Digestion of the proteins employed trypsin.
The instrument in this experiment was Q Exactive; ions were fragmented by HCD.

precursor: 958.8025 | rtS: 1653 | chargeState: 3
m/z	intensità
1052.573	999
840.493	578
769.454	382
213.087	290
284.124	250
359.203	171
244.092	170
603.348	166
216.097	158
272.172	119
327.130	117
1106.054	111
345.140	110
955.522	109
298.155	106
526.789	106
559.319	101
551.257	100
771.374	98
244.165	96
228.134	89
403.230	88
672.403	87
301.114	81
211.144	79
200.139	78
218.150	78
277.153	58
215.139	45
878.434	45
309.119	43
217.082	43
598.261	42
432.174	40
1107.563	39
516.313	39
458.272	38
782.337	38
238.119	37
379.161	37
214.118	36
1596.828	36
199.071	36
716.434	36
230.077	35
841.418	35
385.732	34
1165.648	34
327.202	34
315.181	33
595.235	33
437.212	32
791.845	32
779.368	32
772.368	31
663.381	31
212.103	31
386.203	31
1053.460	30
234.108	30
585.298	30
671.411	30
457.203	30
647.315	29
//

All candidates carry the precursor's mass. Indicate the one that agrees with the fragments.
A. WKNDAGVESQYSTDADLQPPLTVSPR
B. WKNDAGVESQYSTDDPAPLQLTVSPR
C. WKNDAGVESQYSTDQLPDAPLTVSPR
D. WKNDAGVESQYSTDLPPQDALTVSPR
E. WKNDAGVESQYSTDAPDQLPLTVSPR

The answer is WKNDAGVESQYSTDQLPDAPLTVSPR, option C. Matched b and y ion counts: 10 for A, 8 for B, 14 for C, 8 for D and 10 for E.

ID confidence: 0.99
Marked peaks: 199.071 [internal ES-H2O], 211.144 [internal LP], 213.087 [internal PD], 215.139 [internal LT], 216.097 [internal SQ], 217.082 [internal ES], 228.134 [internal AGV], 230.077 [internal ND], 244.092 [internal DQ], 272.172 [y(2)], 284.124 [internal PDA], 298.155 [b(2)-NH3], 301.114 [internal NDA], 315.181 [b(2)], 327.130 [internal ESQ-H2O], 345.140 [internal ESQ], 359.203 [y(3)], 379.161 [internal SQY], 432.174 [internal STDQ], 458.272 [y(4)], 526.789 [y(10)²⁺], 559.319 [y(5)], 598.261 [b(5)-NH3], 672.403 [y(6)], 769.454 [y(7)], 771.374 [b(7)], 782.337 [b(14)-H2O²⁺], 840.493 [y(8)], 955.522 [y(9)], 1052.573 [y(10)], 1165.648 [y(11)], 1596.828 [y(15)]